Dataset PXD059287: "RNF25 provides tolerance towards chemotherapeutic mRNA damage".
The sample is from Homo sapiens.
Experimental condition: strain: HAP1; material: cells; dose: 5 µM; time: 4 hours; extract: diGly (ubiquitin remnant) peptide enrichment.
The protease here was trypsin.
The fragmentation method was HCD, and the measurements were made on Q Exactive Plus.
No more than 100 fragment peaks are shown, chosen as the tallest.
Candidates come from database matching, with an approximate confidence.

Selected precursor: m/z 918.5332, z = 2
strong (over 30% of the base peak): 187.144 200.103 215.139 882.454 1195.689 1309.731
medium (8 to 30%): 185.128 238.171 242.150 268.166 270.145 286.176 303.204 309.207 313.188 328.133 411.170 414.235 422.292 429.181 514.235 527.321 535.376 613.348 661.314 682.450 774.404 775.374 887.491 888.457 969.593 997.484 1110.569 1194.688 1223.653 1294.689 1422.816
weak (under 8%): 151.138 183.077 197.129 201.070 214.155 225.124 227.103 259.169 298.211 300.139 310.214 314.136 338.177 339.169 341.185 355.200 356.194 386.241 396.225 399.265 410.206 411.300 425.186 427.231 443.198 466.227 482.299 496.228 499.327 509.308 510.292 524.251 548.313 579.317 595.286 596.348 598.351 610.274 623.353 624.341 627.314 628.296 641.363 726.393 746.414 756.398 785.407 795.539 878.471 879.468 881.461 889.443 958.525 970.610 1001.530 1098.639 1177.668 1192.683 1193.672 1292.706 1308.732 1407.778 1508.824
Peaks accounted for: 151.138 [y1], 185.128 [int. LA], 187.144 [a2], 197.129 [b2-H2O], 200.103 [int. AQ], 214.155 [int. QL-CO], 215.139 [b2], 227.103 [int. PE], 238.171 [y2], 242.150 [int. QL], 268.166 [b3-H2O], 286.176 [b3], 298.211 [int. IIA], 309.207 [y3], 313.188 [int. LAQ], 314.136 [int. PES], 356.194 [int. QLN], 386.241 [a4], 396.225 [b4-H2O], 414.235 [b4], 422.292 [y4], 427.231 [int. AQLN], 499.327 [a5], 509.308 [b5-H2O], 510.292 [b5-NH3], 527.321 [b5], 535.376 [y5], 598.351 [y11 2+], 623.353 [b6-H2O], 624.341 [b6-NH3], 641.363 [b6], 682.450 [y6], 969.593 [y9], 1098.639 [y10], 1177.668 [y11-H2O], 1195.689 [y11], 1292.706 [y12-NH3], 1309.731 [y12], 1422.816 [y13]
Peptide matches:
* TLAQLNPESSLFIIASK(+4.03) | probable
PTMs: a SILAC label on K17
Formula: C83H134[2H]4N20O26
Monoisotopic mass: 1835.0342 Da
Error: +9.6 ppm
Intensity explained: 52%
Precursor neutral mass: 1835.052 Da